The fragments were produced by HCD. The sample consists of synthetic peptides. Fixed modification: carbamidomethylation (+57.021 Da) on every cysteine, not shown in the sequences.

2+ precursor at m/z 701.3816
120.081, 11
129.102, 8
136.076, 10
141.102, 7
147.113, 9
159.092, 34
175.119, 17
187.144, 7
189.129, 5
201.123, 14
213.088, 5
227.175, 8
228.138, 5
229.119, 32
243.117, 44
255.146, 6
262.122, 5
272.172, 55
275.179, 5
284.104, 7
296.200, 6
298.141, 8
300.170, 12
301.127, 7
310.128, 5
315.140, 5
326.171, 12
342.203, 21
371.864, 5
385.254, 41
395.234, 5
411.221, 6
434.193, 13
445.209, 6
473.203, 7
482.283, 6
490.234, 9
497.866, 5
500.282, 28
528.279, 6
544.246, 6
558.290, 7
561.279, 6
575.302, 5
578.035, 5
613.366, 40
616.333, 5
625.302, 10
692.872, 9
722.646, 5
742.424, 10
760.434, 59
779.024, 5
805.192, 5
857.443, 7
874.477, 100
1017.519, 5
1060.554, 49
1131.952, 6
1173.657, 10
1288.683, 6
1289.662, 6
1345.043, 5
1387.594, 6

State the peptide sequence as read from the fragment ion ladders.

Precursor record: m/z 701.3816 | charge 2+ | neutral mass 1400.749 Da.

Reading the y ions from the C-terminus, with water plus a proton (19.018) as the start:
y1 175.119: +156.101 = R
y2 272.172: +97.053 = P
y3 385.254: +113.082 = L/I
y4 500.282: +115.028 = D
y5 613.366: +113.084 = L/I
y6 760.434: +147.068 = F
y7 874.477: +114.043 = N
y8 1060.554: +186.077 = W
From the final y ion to the whole peptide (MH+): 341.20 = a gap, not read here

b ladder from the N-terminus, baseline proton = 1.007:
b2 229.119: +228.112 = tentatively D + L/I, or E + V, or M + P, order unknown
b3 342.203: +113.084 = L/I
b4 528.279: +186.076 = W

Result: [228.112]LWNFLDLPR, incomplete where a mass is shown. L is written for L/I.

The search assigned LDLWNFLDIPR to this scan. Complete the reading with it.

LD weighs 228.111, for the gap of 228.112.
Peptide mass: 1400.745 Da (calculated).

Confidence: 99%
Matched peaks:
  175.12 y1
  272.17 y2
  385.25 y3
  500.28 y4
  613.37 y5
  760.43 y6
  874.48 y7
  1060.55 y8
  229.12 b2
  342.20 b3
  528.28 b4
  255.15 y2-17
  742.42 y6-18
  857.44 y7-17
  625.30 b5-17
  201.12 a2
  692.87 precursor-17^2
  300.17 internal LW
  301.13 internal WN
  326.17 internal DIP
  561.28 internal LWNF
  120.08 immonium F
  159.09 immonium W